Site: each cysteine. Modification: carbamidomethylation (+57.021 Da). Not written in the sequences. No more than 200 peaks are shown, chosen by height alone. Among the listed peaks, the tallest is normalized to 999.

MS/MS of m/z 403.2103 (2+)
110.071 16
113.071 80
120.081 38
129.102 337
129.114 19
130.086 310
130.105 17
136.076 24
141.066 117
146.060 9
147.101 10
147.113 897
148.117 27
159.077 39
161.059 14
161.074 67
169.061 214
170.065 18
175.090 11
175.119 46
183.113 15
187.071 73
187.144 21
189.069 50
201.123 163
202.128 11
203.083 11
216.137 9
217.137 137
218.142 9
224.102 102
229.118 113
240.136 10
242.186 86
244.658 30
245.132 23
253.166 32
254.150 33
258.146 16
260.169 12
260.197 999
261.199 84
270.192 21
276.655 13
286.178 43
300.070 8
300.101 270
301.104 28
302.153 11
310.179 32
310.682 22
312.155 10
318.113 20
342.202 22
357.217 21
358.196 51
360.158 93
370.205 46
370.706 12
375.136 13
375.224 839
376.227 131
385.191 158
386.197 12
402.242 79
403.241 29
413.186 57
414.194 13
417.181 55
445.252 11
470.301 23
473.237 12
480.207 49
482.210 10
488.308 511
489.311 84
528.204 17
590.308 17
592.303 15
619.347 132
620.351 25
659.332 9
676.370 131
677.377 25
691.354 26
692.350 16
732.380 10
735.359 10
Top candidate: EGMIDIK
Reliability: very high, 99%
PTMs: none
Monoisotopic mass: 804.4051 Da
Share of listed intensity explained: 83%
Bonds covered: 6 of 6
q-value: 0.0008
Source protein: Ras-related protein Rab-6B (RAB6B, Q9NRW1)
Position in protein: 186-192
Protein's organism: Homo sapiens
Neutral mass: 804.406 Da
Residues the ladder does not order: none
What each peak is: 129.102 (y1-H2O), 130.086 (y1-NH3), 130.105 (y1-H2O M+1), 147.113 (y1), 148.117 (y1 M+1), 159.077 (a2), 161.074 (int GM-CO), 169.061 (b2-H2O), 170.065 (b2-H2O M+1), 187.071 (b2), 189.069 (int GM), 201.123 (int ID-CO), 202.128 (int ID-CO M+1), 217.137 (int MI-CO), 218.142 (int MI-CO M+1), 229.118 (int ID), 242.186 (y2-H2O), 244.658 (y4 2+), 245.132 (int MI), 260.197 (y2), 261.199 (y2 M+1), 300.101 (b3-H2O), 301.104 (b3-H2O M+1), 302.153 (int GMI), 310.179 (y5 2+), 310.682 (y5 2+ M+1), 318.113 (b3), 342.202 (int IDI), 357.217 (y3-H2O), 358.196 (y3-NH3), 360.158 (int MID), 375.224 (y3), 376.227 (y3 M+1), 413.186 (b4-H2O), 414.194 (b4-H2O M+1), 417.181 (int GMID), 470.301 (y4-H2O), 488.308 (y4), 489.311 (y4 M+1), 619.347 (y5), 620.351 (y5 M+1), 676.370 (y6), 677.377 (y6 M+1)

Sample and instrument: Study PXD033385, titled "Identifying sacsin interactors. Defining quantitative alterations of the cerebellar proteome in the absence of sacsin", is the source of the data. The study's record names Homo sapiens and Mus musculus. The study asks what sacsin, the protein lost in the neurodegenerative ataxia ARSACS, does in neurons. Endogenous sacsin was immunoprecipitated from SH-SY5Y cells differentiated into neurons, with SACS knockout cells as the negative control, to find its interactors. Label-free proteomics compared cerebella of 5-month-old Sacs knockout and wild-type mice (3 each, each injected twice). Recorded for this sample: strain: C57BL/6; material: cerebellum; genotype: wild type; extract: whole tissue lysate (8 M urea); method: Orbitrap Exploris 480. Enzymatic digestion was performed using trypsin. Precursors were fragmented using HCD.